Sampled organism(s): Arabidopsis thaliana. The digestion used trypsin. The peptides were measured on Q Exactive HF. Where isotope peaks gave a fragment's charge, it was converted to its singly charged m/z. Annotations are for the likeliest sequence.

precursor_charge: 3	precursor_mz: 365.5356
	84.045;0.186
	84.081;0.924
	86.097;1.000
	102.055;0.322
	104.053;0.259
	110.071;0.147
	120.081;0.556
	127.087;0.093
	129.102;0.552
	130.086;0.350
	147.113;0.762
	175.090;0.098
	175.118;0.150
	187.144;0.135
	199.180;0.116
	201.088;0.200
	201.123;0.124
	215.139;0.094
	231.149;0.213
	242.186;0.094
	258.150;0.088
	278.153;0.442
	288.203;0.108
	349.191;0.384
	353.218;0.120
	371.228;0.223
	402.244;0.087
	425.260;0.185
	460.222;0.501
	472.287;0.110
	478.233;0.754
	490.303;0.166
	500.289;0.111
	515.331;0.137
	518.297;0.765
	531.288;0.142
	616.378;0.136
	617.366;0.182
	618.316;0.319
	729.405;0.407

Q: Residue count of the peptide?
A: 9 residues.

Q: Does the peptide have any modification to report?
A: None.

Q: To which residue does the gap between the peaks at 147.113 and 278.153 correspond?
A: Between the peaks lies a gap of 131.040, matching methionine (M), for which the residue mass is 131.040.

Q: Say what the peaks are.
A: y1 (147.11) | y2 (278.15) | y3 (349.19) | y4 (478.23) | b2 (242.19) | b3 (371.23) | b4 (518.30) | b5 (617.37) | y1-H2O (129.10) | y1-NH3 (130.09) | y4-H2O (460.22) | b3-H2O (353.22) | b4-H2O (500.29) | a4 (490.30) | internal-EA (201.09) | immonium E-H2O (84.05) | immonium K-NH3 (84.08) | immonium L/I (86.10) | immonium E (102.06) | immonium M (104.05) | immonium F (120.08)

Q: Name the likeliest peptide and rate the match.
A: KLEFVEAMK [0.99]

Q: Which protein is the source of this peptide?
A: Probable phosphoinositide phosphatase SAC9 (SAC9, Q7XZU0), residues 981 to 989 (not unique: other genes encoding it, 3).

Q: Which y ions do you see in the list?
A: y1, y2, y3 and y4.

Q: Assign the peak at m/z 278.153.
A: The peak at m/z 278.153 belongs to y2, i.e. the last 2 residues (MK), charge 1+.

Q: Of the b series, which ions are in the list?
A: b2, b3, b4 and b5.